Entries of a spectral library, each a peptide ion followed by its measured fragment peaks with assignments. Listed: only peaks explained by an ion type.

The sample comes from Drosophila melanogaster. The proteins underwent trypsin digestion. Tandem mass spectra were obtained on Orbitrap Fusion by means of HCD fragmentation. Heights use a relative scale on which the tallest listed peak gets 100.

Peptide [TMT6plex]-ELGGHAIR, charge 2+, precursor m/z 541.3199
MZ 157.109 INT 2 y1-H2O
MZ 157.134 INT 8 int. AI-CO
MZ 158.093 INT 9 y1-NH3
MZ 167.093 INT 2 int. GH-CO
MZ 175.120 INT 65 y1
MZ 185.129 INT 3 int. AI
MZ 195.089 INT 2 int. GH
MZ 209.104 INT 5 int. HA
MZ 230.171 INT 32 intact tag
MZ 252.110 INT 3 int. GGH
MZ 266.126 INT 3 int. GHA
MZ 271.178 INT 7 y2-NH3
MZ 288.204 INT 6 y2
MZ 323.148 INT 5 int. GGHA
MZ 331.219 INT 16 a1
MZ 342.215 INT 5 y3-NH3
MZ 359.215 INT 30 b1
MZ 359.241 INT 5 y3
MZ 362.204 INT 100 b5²⁺
MZ 365.194 INT 3 int. LGGH
MZ 388.718 INT 3 b6-H2O²⁺
MZ 397.723 INT 39 b6²⁺
MZ 444.304 INT 3 a2
MZ 454.266 INT 5 b7²⁺
MZ 472.300 INT 8 b2
MZ 479.275 INT 3 y4-NH3
MZ 496.302 INT 3 y4
MZ 511.306 INT 3 b3-H2O
MZ 529.322 INT 8 b3
MZ 532.318 INT 6 p-H2O²⁺
MZ 532.811 INT 8 p-NH3²⁺
MZ 553.324 INT 3 y5
MZ 558.348 INT 2 a4
MZ 586.343 INT 39 b4
MZ 610.346 INT 11 y6
MZ 695.409 INT 10 a5
MZ 706.404 INT 2 y7-NH3
MZ 723.404 INT 12 b5
MZ 723.430 INT 14 y7
MZ 766.447 INT 3 a6
MZ 794.441 INT 14 b6
MZ 907.527 INT 2 b7
P(correct): 0.99

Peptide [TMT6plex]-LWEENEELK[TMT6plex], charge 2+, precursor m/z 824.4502
MZ 230.170 INT 100 intact tag
MZ 315.259 INT 16 a1
MZ 343.254 INT 26 b1
MZ 376.275 INT 58 y1
MZ 489.359 INT 14 y2
MZ 529.334 INT 8 b2
MZ 618.401 INT 7 y3
MZ 630.380 INT 4 a3
MZ 658.375 INT 11 b3
MZ 747.444 INT 5 y4
MZ 787.418 INT 9 b4
MZ 815.942 INT 5 p-NH3²⁺
MZ 861.488 INT 6 y5
MZ 901.461 INT 7 b5
MZ 990.529 INT 8 y6
MZ 1002.505 INT 3 a6
MZ 1030.504 INT 7 b6
MZ 1119.571 INT 6 y7
MZ 1131.550 INT 3 a7
MZ 1159.545 INT 10 b7
MZ 1272.631 INT 5 b8
MZ 1305.651 INT 12 y8
P(correct): 0.99